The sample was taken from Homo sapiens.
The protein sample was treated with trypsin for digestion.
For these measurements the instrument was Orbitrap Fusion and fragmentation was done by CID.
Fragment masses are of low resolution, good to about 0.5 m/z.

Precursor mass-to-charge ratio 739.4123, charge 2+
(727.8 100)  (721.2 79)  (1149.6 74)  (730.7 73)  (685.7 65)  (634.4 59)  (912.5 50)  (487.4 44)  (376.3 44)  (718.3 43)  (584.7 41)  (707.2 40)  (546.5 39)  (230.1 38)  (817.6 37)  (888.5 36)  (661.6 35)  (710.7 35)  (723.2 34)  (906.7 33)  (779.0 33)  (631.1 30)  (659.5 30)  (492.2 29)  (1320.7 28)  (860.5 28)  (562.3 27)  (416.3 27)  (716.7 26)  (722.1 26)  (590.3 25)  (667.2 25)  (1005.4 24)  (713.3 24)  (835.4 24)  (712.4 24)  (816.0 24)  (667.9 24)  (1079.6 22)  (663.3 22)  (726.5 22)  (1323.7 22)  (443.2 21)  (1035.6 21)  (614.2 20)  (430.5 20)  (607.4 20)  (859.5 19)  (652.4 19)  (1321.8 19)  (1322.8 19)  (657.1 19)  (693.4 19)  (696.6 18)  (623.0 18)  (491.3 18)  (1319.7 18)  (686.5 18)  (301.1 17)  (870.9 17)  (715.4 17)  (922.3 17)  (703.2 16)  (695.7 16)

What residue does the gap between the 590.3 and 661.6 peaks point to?
The separation is 71.3, consistent with alanine (A) at residue mass 71.0.

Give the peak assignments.
416.3 (y3 +K(+42.01)AR), 817.6 (y7), 888.5 (y8 +A), 1035.6 (y9 +F), 1149.6 (y10 +N), 443.2 (b2 +(+229.16)-VN), 590.3 (b3 +F), 661.6 (b4 +A), 906.7 (b6 +MN), 730.7 (precursor-H2O(2+))

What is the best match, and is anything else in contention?
(+229.16)-VNFAMNVGK(+42.01)AR, 0.99